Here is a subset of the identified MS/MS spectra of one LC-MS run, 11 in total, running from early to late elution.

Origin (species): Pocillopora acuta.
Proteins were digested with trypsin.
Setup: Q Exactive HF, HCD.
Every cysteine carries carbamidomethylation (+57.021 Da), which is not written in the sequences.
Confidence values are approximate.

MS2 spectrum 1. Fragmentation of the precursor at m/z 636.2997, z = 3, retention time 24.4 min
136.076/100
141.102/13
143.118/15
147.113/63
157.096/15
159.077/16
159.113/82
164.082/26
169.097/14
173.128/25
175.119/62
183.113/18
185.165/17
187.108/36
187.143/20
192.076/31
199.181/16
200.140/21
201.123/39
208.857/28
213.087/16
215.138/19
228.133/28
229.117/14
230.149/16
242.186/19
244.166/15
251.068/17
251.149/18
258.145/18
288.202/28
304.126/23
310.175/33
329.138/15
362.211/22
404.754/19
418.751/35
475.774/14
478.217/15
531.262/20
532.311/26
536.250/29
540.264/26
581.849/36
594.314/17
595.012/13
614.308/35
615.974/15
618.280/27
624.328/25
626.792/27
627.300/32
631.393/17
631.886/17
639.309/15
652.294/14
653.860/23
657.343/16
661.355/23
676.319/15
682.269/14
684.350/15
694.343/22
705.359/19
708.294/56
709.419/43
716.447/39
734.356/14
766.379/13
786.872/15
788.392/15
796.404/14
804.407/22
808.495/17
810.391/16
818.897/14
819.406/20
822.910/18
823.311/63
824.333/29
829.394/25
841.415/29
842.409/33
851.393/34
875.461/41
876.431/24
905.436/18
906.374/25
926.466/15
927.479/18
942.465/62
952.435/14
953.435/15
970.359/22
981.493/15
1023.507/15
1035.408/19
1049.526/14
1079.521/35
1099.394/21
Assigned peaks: 175.119 (y(1)) | 242.186 (b(2)) | 404.754 (b(8)^2) | 536.250 (y(4)) | 708.294 (y(6)) | 709.419 (b(7)) | 808.495 (b(8)) | 823.311 (y(7)) | 970.359 (y(8)) | 1035.408 (y(9)-CH4SO) | 1099.394 (y(9))
Proposed peptide: IKVDGPVVEM[Oxidation]DGDEMTR (very likely)
Theoretical neutral mass: 1905.8812 Da

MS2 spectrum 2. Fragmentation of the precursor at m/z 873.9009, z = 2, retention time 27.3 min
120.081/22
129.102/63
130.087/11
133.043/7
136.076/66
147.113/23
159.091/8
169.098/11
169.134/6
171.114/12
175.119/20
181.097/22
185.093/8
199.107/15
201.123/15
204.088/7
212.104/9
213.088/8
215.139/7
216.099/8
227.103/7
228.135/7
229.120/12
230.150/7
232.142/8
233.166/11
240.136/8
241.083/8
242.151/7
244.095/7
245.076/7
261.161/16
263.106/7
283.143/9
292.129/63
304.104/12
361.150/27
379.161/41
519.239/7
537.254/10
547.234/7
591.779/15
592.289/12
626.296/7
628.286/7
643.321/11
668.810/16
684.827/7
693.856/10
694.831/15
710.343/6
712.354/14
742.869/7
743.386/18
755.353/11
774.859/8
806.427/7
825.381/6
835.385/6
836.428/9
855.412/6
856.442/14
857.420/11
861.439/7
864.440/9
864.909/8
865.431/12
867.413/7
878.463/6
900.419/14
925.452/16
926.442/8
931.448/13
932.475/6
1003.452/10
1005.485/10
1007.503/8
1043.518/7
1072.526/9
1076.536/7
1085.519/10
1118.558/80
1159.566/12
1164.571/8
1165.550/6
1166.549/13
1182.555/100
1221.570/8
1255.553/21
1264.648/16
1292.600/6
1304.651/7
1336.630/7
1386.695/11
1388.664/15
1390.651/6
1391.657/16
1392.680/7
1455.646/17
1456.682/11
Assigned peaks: 136.076 (imm(Y)) | 159.091 (imm(W)) | 175.119 (y(1)) | 232.142 (y(2)) | 292.129 (b(2)) | 361.150 (b(3)-H2O) | 379.161 (b(3)) | 547.234 (b(4)-H2O) | 591.779 (y(11)^2) | 684.827 (y(12)^2) | 712.354 (y(6)) | 836.428 (y(8)-CH4SO) | 864.909 (precursor-H2O^2) | 900.419 (y(8)) | 1085.519 (y(10)) | 1118.558 (y(11)-CH4SO) | 1165.550 (y(11)-NH3) | 1182.555 (y(11)) | 1455.646 (y(13))
Proposed peptide: YQSWPGQSTAYM[Oxidation]VGR (near certain)
Theoretical neutral mass: 1745.7832 Da

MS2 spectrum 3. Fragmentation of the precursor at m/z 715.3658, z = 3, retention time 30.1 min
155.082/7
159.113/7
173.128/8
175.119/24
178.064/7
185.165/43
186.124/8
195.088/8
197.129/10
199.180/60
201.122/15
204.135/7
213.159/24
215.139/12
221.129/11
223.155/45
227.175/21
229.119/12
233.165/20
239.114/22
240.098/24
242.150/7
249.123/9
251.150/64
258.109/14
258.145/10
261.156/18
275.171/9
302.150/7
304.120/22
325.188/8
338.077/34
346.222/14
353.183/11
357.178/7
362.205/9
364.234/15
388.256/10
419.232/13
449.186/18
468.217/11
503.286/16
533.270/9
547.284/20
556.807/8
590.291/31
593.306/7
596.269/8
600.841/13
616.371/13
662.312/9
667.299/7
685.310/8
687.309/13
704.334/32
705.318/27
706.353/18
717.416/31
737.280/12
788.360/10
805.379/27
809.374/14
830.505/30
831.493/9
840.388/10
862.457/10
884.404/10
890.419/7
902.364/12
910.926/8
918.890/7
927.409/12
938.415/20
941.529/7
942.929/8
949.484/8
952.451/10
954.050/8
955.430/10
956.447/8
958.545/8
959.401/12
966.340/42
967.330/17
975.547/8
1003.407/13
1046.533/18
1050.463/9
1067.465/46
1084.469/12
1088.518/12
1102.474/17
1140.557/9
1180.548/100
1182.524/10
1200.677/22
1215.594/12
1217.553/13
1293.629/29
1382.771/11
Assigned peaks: 240.098 (b(2)-H2O) | 258.109 (b(2)) | 258.145 (y(2)-NH3) | 275.171 (y(2)) | 353.183 (b(3)-H2O) | 388.256 (y(3)) | 468.217 (b(4)-H2O) | 503.286 (y(4)) | 596.269 (b(5)-H2O) | 600.841 (y(10)^2) | 616.371 (y(5)) | 667.299 (b(6)-H2O) | 685.310 (b(6)) | 717.416 (y(6)) | 830.505 (y(7)) | 927.409 (b(9)-NH3) | 941.529 (y(8)-NH3) | 958.545 (y(8)) | 1200.677 (y(10))
Proposed peptide: EQLDQATSANQQLTLDIQK (near certain)
Theoretical neutral mass: 2143.0757 Da
Probable co-eluting peptide: HLIEEFDIGSDR, charge 2, m/z 715.85; its peaks: 175.119 (y(1)) | 251.150 (b(2)) | 364.234 (b(3)) | 547.284 (y(5)) | 662.312 (y(6)) | 1067.465 (y(9)) | 1180.548 (y(10)) | 1293.629 (y(11))

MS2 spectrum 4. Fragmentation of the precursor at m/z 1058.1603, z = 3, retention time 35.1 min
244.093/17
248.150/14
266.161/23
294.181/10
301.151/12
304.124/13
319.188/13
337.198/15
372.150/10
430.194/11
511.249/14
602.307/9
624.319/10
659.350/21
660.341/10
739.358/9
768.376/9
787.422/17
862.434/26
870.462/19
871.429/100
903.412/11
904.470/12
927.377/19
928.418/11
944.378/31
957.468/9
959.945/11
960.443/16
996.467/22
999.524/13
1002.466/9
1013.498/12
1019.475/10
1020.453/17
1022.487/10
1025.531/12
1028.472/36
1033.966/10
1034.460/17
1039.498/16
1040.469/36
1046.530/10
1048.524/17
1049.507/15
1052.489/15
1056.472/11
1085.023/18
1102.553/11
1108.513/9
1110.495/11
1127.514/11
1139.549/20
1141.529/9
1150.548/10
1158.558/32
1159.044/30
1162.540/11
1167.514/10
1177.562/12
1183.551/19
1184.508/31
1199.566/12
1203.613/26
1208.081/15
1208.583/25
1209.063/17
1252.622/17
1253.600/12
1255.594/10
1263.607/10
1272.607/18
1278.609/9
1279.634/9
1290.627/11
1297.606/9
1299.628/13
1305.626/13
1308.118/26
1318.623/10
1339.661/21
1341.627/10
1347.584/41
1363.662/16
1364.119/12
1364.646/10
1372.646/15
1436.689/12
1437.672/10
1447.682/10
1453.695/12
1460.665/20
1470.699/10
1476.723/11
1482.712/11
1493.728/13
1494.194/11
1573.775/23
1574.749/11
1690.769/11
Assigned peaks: 301.151 (b(3)) | 372.150 (internal NEQ) | 430.194 (b(4)) | 602.307 (y(10)^2) | 659.350 (y(5)) | 871.429 (y(7)) | 903.412 (y(15)^2) | 959.945 (y(16)^2) | 960.443 (y(16)^2 isotope) | 999.524 (y(8)) | 1019.475 (y(17)-H2O^2) | 1028.472 (y(17)^2) | 1052.489 (precursor-NH3^3) | 1085.023 (y(18)^2) | 1158.558 (y(19)^2) | 1199.566 (y(20)-NH3^2) | 1203.613 (y(10)) | 1208.081 (y(20)^2) | 1208.583 (y(20)^2 isotope) | 1263.607 (y(21)-H2O^2) | 1272.607 (y(21)^2) | 1299.628 (y(22)-NH3^2) | 1308.118 (y(22)^2) | 1318.623 (y(11)) | 1436.689 (y(24)^2) | 1447.682 (y(12)) | 1482.712 (b(13)) | 1690.769 (y(14))
Proposed peptide: SVNEQAEVFLHLDNEEDGFKPDENQIR (very likely)
Theoretical neutral mass: 3171.4745 Da

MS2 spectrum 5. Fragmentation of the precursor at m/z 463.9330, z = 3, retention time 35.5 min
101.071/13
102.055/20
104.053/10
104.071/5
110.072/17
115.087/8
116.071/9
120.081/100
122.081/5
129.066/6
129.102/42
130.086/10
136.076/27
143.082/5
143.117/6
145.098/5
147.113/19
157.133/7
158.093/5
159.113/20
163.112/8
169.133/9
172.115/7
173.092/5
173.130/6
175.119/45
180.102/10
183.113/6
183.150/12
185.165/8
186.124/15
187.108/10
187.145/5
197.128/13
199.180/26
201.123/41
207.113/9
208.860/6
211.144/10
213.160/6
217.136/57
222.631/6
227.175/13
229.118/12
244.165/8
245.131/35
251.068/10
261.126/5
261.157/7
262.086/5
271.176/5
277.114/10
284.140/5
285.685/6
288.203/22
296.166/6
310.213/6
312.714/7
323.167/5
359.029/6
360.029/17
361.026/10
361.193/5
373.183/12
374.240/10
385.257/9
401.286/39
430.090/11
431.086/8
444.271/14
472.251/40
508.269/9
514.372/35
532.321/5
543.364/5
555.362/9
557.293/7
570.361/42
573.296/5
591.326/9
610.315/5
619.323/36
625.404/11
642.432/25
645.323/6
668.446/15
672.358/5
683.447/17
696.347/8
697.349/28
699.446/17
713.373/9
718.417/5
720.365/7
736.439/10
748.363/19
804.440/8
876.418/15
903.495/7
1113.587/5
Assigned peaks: 101.071 (imm(Q)) | 102.055 (imm(E)) | 120.081 (imm(F)) | 158.093 (y(1)-NH3) | 175.119 (y(1)) | 271.176 (y(2)-NH3) | 288.203 (y(2)) | 373.183 (b(3)) | 401.286 (y(3)) | 472.251 (b(4)) | 514.372 (y(4)) | 591.326 (a(5)) | 619.323 (b(5)) | 625.404 (y(5)-NH3) | 642.432 (y(5)) | 720.365 (a(6)) | 748.363 (b(6)) | 876.418 (b(7))
Proposed peptide: SREVFEQLLLR (near certain)
Theoretical neutral mass: 1388.7776 Da

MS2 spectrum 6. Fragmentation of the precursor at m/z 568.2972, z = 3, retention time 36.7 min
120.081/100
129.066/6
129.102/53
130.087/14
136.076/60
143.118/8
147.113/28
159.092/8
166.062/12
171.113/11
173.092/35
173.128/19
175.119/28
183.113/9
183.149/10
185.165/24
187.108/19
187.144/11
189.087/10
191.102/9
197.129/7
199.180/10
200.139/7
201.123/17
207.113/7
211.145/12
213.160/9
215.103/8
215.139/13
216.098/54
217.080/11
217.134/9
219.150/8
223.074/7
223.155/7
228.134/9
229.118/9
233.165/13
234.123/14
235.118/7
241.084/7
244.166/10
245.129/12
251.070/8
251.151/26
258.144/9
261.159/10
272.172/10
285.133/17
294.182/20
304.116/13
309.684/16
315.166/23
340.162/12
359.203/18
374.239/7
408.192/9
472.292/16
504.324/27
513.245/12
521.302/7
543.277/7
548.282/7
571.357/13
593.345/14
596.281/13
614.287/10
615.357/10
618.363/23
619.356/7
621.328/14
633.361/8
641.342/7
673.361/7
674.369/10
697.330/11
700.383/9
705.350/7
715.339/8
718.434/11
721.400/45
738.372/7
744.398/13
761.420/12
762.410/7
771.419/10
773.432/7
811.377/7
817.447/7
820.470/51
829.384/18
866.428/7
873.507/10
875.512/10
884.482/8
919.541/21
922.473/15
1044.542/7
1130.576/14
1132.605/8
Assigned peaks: 120.081 (imm(F)) | 129.102 (y(1)-H2O) | 130.087 (y(1)-NH3) | 147.113 (y(1)) | 285.133 (b(2)) | 294.182 (y(2)) | 504.324 (y(4)) | 513.245 (b(4)) | 596.281 (b(5)-H2O) | 614.287 (b(5)) | 615.357 (y(5)-H2O) | 633.361 (y(5)) | 697.330 (b(6)-H2O) | 705.350 (b(12)^2) | 715.339 (b(6)) | 744.398 (y(6)-NH3) | 761.420 (y(6)) | 811.377 (b(7)-H2O) | 829.384 (b(7))
Proposed peptide: HFLDTTNLQEPLFK (near certain)
Theoretical neutral mass: 1701.8726 Da

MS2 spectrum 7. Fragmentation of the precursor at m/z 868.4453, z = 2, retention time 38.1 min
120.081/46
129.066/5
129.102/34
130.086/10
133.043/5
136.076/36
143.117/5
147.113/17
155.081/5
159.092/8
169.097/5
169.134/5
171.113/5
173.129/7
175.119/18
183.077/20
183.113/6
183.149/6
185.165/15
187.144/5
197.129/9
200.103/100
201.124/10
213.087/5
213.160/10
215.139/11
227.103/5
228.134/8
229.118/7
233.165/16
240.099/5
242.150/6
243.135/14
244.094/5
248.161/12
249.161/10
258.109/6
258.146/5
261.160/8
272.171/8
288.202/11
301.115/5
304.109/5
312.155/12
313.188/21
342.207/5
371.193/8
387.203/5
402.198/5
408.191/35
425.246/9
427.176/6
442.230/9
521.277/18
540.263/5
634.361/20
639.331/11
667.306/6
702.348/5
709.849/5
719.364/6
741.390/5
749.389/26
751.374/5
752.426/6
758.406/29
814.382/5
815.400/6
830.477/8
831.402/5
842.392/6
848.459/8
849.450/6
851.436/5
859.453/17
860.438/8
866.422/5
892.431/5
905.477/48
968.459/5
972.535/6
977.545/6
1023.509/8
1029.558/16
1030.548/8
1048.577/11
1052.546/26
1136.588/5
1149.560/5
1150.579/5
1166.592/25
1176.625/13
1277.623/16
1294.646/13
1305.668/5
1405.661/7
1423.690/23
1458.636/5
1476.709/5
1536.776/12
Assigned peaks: 120.081 (imm(F)) | 129.102 (y(1)-H2O) | 130.086 (y(1)-NH3) | 133.043 (imm(C(cam))) | 147.113 (y(1)) | 183.077 (b(2)-NH3) | 200.103 (b(2)) | 201.124 (internal DL-CO) | 215.139 (internal IE-CO) | 229.118 (internal DL) | 240.099 (internal EQ-H2O) | 242.150 (internal QI) | 243.135 (internal IE) | 248.161 (y(2)) | 258.109 (internal EQ) | 313.188 (b(3)) | 371.193 (internal QIE) | 408.191 (y(3)) | 442.230 (b(4)) | 521.277 (y(4)) | 634.361 (y(5)) | 667.306 (b(6)-NH3) | 749.389 (y(6)) | 814.382 (b(7)-NH3) | 831.402 (b(7)) | 848.459 (y(7)) | 905.477 (y(8)) | 1052.546 (y(9)) | 1149.560 (y(10)-NH3) | 1166.592 (y(10)) | 1277.623 (y(11)-NH3) | 1294.646 (y(11)) | 1423.690 (y(12)) | 1536.776 (y(13))
Proposed peptide: AQIEQNFGVDLLCTK (very likely)
Theoretical neutral mass: 1734.8611 Da

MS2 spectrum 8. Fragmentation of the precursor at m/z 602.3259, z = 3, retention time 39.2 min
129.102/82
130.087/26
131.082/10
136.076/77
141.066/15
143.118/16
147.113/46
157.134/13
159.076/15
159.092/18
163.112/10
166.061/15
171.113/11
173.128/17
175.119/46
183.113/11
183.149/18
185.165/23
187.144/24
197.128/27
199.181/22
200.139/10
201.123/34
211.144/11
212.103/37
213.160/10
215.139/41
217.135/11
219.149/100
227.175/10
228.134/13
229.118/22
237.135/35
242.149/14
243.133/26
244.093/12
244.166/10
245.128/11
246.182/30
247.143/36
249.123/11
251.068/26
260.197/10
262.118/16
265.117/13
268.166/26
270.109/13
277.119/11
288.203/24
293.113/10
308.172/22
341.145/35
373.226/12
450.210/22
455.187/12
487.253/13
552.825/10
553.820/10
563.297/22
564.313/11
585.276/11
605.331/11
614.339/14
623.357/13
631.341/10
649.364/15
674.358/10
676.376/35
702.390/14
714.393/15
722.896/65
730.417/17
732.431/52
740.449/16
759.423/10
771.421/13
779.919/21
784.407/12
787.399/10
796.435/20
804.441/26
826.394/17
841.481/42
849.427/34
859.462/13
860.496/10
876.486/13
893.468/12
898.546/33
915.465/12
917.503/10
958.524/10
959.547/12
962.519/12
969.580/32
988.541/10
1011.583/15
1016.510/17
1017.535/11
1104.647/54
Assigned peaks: 129.102 (y(1)-H2O) | 130.087 (y(1)-NH3) | 147.113 (y(1)) | 219.149 (a(2)) | 246.182 (y(2)) | 247.143 (b(2)) | 341.145 (internal PNE) | 373.226 (internal PFK) | 455.187 (internal NPNE) | 487.253 (internal PLFE) | 552.825 (y(9)^2) | 722.896 (y(12)^2) | 732.431 (y(6)) | 779.919 (y(13)^2) | 1104.647 (y(9))
Proposed peptide: VFNPNEPFKPLFEVK (near certain)
Theoretical neutral mass: 1803.9560 Da

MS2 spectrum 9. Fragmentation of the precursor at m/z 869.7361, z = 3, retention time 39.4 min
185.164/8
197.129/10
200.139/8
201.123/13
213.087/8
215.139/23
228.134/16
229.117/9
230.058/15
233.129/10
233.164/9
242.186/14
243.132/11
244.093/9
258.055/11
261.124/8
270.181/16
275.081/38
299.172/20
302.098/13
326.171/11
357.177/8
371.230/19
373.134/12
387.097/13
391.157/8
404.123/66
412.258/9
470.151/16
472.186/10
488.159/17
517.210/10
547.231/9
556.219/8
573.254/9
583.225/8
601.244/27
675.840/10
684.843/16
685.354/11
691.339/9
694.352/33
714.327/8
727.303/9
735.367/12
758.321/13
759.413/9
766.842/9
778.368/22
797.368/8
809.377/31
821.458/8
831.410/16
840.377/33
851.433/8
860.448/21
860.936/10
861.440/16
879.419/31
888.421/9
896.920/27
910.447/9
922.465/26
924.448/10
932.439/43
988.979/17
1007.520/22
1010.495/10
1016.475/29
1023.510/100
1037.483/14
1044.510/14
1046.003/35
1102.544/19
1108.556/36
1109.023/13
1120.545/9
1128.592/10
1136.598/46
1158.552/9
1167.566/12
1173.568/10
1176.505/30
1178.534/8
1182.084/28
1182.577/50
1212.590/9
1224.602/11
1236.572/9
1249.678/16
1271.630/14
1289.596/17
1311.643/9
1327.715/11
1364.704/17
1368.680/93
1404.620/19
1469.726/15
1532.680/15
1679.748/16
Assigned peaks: 258.055 (b(2)-NH3) | 275.081 (b(2)) | 299.172 (internal NLA) | 357.177 (internal NEI) | 387.097 (b(3)-NH3) | 404.123 (b(3)) | 412.258 (internal INLA) | 517.210 (b(4)) | 691.339 (y(6)) | 727.303 (b(6)-NH3) | 735.367 (y(19)^3) | 766.842 (y(13)^2) | 778.368 (y(7)) | 797.368 (b(7)-H2O) | 840.377 (y(14)^2) | 879.419 (y(8)) | 896.920 (y(15)^2) | 910.447 (b(8)-H2O) | 932.439 (y(16)^2) | 988.979 (y(17)^2) | 1016.475 (y(9)) | 1037.483 (y(18)-NH3^2) | 1046.003 (y(18)^2) | 1102.544 (y(19)^2) | 1158.552 (y(20)-NH3^2) | 1176.505 (y(10)) | 1289.596 (y(11)) | 1404.620 (y(12)) | 1532.680 (y(13)) | 1679.748 (y(14))
Proposed peptide: CNEINLALFQDLCHTSSEQTAR (near certain)
Theoretical neutral mass: 2606.1853 Da

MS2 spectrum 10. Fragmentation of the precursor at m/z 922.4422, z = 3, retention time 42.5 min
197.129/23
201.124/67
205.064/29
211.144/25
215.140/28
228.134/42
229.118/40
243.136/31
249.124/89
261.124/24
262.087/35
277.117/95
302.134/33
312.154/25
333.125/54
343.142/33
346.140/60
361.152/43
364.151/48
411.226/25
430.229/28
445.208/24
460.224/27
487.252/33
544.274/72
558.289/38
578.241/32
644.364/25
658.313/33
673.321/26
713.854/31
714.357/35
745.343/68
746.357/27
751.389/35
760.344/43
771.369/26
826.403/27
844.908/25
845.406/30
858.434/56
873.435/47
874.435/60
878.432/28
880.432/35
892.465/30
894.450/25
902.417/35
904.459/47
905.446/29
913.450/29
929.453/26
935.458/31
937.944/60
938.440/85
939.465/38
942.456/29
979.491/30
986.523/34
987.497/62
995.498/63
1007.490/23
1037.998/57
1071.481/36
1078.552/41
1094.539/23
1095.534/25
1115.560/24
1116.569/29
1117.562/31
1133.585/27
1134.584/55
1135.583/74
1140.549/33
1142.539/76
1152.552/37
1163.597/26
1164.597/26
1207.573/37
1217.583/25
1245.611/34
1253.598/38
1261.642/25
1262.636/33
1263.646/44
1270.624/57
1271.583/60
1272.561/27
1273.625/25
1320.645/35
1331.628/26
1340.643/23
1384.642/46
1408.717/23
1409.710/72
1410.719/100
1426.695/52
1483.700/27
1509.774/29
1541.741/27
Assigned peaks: 249.124 (a(2)) | 277.117 (b(2)) | 302.134 (internal SVD) | 346.140 (b(3)-H2O) | 364.151 (b(3)) | 445.208 (b(4)-H2O) | 544.274 (y(5)) | 578.241 (b(5)) | 658.313 (y(6)) | 673.321 (b(6)-H2O) | 713.854 (y(13)^2) | 714.357 (y(13)^2 isotope) | 745.343 (y(7)) | 771.369 (y(14)^2) | 844.908 (y(15)^2) | 845.406 (y(15)^2 isotope) | 858.434 (y(8)) | 873.435 (b(8)-H2O) | 902.417 (y(16)^2) | 937.944 (y(17)^2) | 938.440 (y(17)^2 isotope) | 995.498 (y(9)) | 1037.998 (y(19)^2) | 1094.539 (y(20)^2) | 1142.539 (y(10)) | 1253.598 (y(11)-NH3) | 1270.624 (y(11)) | 1408.717 (y(13)-H2O) | 1426.695 (y(13)) | 1541.741 (y(14))
Proposed peptide: FESVDITVADFDGVQFHISNPNGEK (near certain)
Theoretical neutral mass: 2764.2980 Da

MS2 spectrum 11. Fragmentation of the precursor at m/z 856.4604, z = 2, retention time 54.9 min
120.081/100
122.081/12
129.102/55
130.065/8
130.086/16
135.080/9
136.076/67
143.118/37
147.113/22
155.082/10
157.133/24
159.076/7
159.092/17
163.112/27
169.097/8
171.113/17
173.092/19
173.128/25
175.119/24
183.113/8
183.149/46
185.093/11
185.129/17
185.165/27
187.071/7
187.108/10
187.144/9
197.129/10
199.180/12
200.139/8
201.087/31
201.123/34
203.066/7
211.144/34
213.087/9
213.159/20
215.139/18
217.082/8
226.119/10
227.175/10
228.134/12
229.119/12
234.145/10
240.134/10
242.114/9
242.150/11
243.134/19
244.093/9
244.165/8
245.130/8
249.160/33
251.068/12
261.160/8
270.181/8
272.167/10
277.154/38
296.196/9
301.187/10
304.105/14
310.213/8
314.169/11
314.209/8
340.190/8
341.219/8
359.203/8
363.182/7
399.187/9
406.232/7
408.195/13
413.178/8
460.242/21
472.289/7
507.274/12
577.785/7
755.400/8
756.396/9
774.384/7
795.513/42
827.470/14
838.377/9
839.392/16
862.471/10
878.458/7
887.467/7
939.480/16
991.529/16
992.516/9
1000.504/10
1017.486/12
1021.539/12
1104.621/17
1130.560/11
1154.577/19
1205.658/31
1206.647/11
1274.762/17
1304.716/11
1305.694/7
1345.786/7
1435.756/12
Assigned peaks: 129.102 (y(1)-H2O) | 130.086 (y(1)-NH3) | 136.076 (imm(Y)) | 147.113 (y(1)) | 249.160 (a(2)) | 277.154 (b(2)) | 406.232 (y(4)) | 408.195 (b(3)) | 507.274 (y(5)) | 862.471 (y(8)) | 991.529 (y(9)) | 1104.621 (y(10)) | 1205.658 (b(10)) | 1304.716 (y(12)) | 1435.756 (y(13))
Proposed peptide: YLMVTLEELLTGTTK (near certain)
Theoretical neutral mass: 1710.9114 Da